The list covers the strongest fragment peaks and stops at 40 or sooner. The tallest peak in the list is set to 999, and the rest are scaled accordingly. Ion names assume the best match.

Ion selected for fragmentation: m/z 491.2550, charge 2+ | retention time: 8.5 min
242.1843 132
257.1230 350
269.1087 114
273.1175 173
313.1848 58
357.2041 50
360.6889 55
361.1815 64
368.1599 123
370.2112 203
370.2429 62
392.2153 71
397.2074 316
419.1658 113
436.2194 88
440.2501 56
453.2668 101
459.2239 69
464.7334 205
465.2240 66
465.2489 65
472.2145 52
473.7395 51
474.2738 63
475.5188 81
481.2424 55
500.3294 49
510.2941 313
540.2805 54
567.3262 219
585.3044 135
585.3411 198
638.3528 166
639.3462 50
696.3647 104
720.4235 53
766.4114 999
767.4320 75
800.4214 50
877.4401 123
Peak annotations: 269.1087 (y2) | 397.2074 (y3) | 510.2941 (y4) | 638.3528 (y5) | 766.4114 (y7) | 273.1175 (b3) | 472.2145 (b5) | 585.3044 (b6) | 357.2041 (b7++) | 800.4214 (b8) | 877.4401 (y8-NH3) | 696.3647 (b7-NH3) | 242.1843 (internal LK) | 257.1230 (internal QGA) | 313.1848 (internal AQL) | 370.2112 (internal GAQL) | 370.2429 (internal QLK)
Best match: SQGAQLKSY
Match probability: 0.99
PTMs: none
Calculated mass: 980.4927 Da
Precursor error: +2.8 ppm
Intensity explained: 63%
Observed mass: 980.495 Da
Order not fixed by the main ion series: S1-Q2

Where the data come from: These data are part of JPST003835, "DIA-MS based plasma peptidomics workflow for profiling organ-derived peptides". This sample is of Mus musculus origin. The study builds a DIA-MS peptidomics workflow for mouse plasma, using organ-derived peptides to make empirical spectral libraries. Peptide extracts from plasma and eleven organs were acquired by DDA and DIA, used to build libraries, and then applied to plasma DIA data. The analysis was done without digesting the sample with a protease. Instrument used: timsTOF HT.